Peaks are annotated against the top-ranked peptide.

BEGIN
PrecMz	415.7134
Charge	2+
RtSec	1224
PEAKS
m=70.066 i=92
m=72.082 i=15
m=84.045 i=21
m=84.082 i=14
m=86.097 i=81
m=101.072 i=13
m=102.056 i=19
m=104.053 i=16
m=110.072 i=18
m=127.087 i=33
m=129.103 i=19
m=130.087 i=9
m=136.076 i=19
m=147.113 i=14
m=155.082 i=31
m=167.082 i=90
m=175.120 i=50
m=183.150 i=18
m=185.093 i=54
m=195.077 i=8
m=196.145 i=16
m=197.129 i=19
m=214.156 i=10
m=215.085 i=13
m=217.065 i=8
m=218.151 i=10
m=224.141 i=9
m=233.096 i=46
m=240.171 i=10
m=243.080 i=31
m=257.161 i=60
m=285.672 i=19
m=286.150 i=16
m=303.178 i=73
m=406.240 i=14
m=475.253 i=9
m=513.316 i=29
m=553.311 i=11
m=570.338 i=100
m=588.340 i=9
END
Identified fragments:
175.12	y1 +R
303.18	y2 +Q
513.32	y4 +PI
257.16	y4^2
570.34	y5 +G
285.67	y5^2
286.15	y2-17
553.31	y5-17
243.08	b2-18
102.06	a1
233.10	a2
127.09	internal GP-28
155.08	internal GP
70.07	imm(P)
84.05	imm(E-18)
86.10	imm(L/I)
101.07	imm(Q)
104.05	imm(M)
ID: EMGPIQR
Assignment confidence: 95%
Competing matches: nothing close
Modifications: none | Mass error: +0.8 ppm | Explained intensity: 65% | Cleavages seen: 4 of 6 | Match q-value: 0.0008 | Taxon: Gibberella zeae | Measured neutral mass: 829.412 Da | Residues whose order the peaks leave open: E1-M2, P4-I5

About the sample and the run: Sample from Fusarium graminearum. Sample details: extract: stress granule-enriched fraction. Proteolytic enzyme: trypsin. Note that the instrument was Q Exactive.